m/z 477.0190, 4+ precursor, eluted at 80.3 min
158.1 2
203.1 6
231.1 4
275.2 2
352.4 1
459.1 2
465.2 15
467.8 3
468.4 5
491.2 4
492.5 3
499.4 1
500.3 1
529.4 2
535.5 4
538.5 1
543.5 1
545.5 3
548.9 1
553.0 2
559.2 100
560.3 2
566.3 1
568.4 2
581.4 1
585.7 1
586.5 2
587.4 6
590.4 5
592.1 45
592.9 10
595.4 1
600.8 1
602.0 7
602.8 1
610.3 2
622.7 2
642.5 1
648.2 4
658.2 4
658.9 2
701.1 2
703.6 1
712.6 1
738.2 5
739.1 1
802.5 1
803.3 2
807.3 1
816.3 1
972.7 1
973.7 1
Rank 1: MVAELERPYILVTDKK [0.99]
PTMs: none | Precursor error: +1.5 ppm | Source protein: Chaperonin GroEL (groEL, A6QIM7) | Location: 209-224 | Organism: Staphylococcus aureus | Order not fixed by the main ion series: L5-Y9, T13-D14
Annotation:
158.1 2 ?
203.1 6 a2
231.1 4 b2
275.2 2 y2
352.4 1 ?
459.1 2 ?
465.2 15 ?
467.8 3 ?
468.4 5 ?
491.2 4 y4
492.5 3 y12^3+
499.4 1 ?
500.3 1 ?
529.4 2 ?
535.5 4 y13^3+
538.5 1 ?
543.5 1 ?
545.5 3 b9^2+
548.9 1 ?
553.0 2 ?
559.2 100 y14^3+
560.3 2 ?
566.3 1 ?
568.4 2 ?
581.4 1 ?
585.7 1 ?
586.5 2 ?
587.4 6 ?
590.4 5 y5
592.1 45 y15^3+
592.9 10 b10-18^2+
595.4 1 ?
600.8 1 ?
602.0 7 b10^2+
602.8 1 ?
610.3 2 ?
622.7 2 ?
642.5 1 ?
648.2 4 ?
658.2 4 b11^2+
658.9 2 ?
701.1 2 ?
703.6 1 ?
712.6 1 ?
738.2 5 y12^2+
739.1 1 ?
802.5 1 ?
803.3 2 ?
807.3 1 ?
816.3 1 ?
972.7 1 ?
973.7 1 ?

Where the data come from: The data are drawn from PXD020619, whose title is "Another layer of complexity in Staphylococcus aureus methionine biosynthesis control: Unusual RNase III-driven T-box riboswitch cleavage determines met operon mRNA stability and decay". Source species: Staphylococcus aureus subsp. aureus str. Newman. Peptides were generated by digestion with trypsin. Fragmentation technique: CID. Fragment tolerance: 0.5 m/z.